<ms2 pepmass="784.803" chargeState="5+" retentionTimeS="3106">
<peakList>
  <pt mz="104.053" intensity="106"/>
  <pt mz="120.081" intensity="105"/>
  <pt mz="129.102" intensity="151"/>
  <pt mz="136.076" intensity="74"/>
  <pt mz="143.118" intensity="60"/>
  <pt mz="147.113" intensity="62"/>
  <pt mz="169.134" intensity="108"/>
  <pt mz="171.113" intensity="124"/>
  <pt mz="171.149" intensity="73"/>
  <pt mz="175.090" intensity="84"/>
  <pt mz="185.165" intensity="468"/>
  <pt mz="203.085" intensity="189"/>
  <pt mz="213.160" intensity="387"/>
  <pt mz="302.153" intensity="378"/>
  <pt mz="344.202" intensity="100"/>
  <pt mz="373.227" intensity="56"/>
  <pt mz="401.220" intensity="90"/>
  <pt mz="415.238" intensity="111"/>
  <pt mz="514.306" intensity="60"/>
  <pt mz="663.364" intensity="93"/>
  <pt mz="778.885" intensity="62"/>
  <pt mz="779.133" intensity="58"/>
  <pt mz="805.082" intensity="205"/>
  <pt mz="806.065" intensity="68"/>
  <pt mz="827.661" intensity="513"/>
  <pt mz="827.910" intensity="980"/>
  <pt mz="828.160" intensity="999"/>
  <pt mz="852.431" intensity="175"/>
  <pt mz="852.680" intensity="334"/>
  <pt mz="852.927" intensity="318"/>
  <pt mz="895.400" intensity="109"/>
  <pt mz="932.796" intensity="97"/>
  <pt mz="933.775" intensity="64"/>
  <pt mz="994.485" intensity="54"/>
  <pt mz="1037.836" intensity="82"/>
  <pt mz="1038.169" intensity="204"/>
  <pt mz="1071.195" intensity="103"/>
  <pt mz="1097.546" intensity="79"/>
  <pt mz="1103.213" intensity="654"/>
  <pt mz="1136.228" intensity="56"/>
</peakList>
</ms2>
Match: VLMAVVPVDTVHMDVRPDTAEGFDALRSLAEYFQK, 0.90
Modified residues: none
Molecular formula: C175H275N45O53S2
Share of listed intensity explained: 43%
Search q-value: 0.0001
Protein: DUF3313 domain-containing protein (Amuc_2147, B2UPS7)
Protein positions: 76-110
Peak assignments: M immonium = 104.05; F immonium = 120.08; y1-H2O = 129.10; Y immonium = 136.08; y1 = 147.11; a2 = 185.17; b2 = 213.16; MAV internal = 302.15; b3 = 344.20; MAVV internal = 401.22; b4 = 415.24; b5 = 514.31; y11^2 = 663.36; y21^3 = 805.08; y24^3 = 932.80; y27^3 = 1037.84; y27^3 13C = 1038.17; y29^3 = 1103.21; y30^3 = 1136.23

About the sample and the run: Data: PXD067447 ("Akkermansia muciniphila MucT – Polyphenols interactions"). The specimen is from Akkermansia muciniphila ATCC BAA-835. Protein digestion was performed with trypsin. Measured on Orbitrap Exploris 480 (HCD).